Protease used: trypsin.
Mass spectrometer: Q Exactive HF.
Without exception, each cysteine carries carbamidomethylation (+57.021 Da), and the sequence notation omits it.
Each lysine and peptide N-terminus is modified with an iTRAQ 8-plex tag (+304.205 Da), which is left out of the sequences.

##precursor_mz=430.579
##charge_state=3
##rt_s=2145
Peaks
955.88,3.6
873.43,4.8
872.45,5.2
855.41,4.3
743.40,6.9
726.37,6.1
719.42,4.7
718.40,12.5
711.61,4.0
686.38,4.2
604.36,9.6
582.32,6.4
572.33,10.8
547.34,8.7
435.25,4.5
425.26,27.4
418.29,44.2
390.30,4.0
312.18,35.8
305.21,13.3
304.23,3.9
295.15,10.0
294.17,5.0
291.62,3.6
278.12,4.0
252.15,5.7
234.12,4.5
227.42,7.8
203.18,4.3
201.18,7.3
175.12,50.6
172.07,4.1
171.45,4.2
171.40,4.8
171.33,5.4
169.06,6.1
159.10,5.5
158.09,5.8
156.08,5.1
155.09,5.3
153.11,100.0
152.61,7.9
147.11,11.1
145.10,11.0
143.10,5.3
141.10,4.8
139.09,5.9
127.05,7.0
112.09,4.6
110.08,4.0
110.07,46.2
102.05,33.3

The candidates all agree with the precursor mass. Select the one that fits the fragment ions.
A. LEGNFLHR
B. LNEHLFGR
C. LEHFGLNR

A, namely LEGNFLHR. Matched b and y fragment ions: 11 for A, 3 for B and 5 for C.

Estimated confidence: secure
Ion assignments:
y1: 175.12
y2: 312.18
y3: 425.26
y4: 572.33
y5: 686.38
y6: 743.40
y7: 872.45
b1: 418.29
b2: 547.34
b3: 604.36
b4: 718.40
y1-NH3: 158.09
y2-H2O: 294.17
y2-NH3: 295.15
y6-NH3: 726.37
y7-NH3: 855.41
a1: 390.30
internal-GN: 172.07
immonium E: 102.05
immonium H: 110.07
immonium R-NH3: 112.09